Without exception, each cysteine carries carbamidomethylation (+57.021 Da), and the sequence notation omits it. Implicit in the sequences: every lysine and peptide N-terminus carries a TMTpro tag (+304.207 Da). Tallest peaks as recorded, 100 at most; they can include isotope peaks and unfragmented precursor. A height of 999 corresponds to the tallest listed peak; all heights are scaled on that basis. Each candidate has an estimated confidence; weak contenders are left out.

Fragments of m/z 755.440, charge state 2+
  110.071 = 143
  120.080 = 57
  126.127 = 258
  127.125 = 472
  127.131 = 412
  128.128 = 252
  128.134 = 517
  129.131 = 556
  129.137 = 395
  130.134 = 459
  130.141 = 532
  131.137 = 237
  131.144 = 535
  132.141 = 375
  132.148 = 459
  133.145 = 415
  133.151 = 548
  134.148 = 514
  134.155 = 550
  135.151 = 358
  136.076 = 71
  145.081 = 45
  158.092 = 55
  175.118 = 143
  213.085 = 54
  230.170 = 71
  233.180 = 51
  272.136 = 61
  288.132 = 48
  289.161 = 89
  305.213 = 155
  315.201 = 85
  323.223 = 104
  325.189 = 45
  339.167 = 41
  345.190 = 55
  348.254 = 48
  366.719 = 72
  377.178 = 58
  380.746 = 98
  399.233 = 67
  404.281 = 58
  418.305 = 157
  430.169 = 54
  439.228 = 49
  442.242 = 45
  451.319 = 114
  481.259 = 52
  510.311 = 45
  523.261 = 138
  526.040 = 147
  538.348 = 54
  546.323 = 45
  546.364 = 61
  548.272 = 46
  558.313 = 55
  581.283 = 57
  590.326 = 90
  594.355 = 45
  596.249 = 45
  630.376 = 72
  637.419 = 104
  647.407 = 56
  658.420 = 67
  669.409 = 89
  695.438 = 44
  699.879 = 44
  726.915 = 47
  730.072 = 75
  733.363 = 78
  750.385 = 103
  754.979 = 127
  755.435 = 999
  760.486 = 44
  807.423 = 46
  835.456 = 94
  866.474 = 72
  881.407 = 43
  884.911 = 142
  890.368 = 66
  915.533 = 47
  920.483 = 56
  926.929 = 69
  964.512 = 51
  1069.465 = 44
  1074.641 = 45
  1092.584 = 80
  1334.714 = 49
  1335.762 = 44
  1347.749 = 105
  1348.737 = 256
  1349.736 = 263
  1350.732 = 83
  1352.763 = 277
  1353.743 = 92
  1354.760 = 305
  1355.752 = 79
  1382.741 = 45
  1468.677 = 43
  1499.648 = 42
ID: LQTINLSFNR, 0.99
Modifications: only the fixed ones; Explained intensity: 67%; Backbone bonds with an ion: 8 of 9; Order not shown by the fragments: N5-L6
Fragment assignments:
175.12: y1
289.16: y2
523.26: y4
750.39: y6
964.51: y8
1092.58: y9
418.31: b1
546.36: b2
647.41: b3
760.49: b4
1074.64: b7
1335.76: b9
158.09: y1-NH3
272.14: y2-NH3
733.36: y6-NH3
630.38: b3-NH3
755.44: p^2+
120.08: F immonium
305.21: tag ion
126.13: reporter ion
127.13: reporter ion
127.13: reporter ion
128.13: reporter ion
128.13: reporter ion
129.13: reporter ion
129.14: reporter ion
130.13: reporter ion
130.14: reporter ion
131.14: reporter ion
131.14: reporter ion
132.14: reporter ion
132.15: reporter ion
133.15: reporter ion
133.15: reporter ion
134.15: reporter ion
134.16: reporter ion
135.15: reporter ion

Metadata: The sample originates from Homo sapiens. Digestion: trypsin. The instrument was Orbitrap Astral, and the fragmentation method was HCD.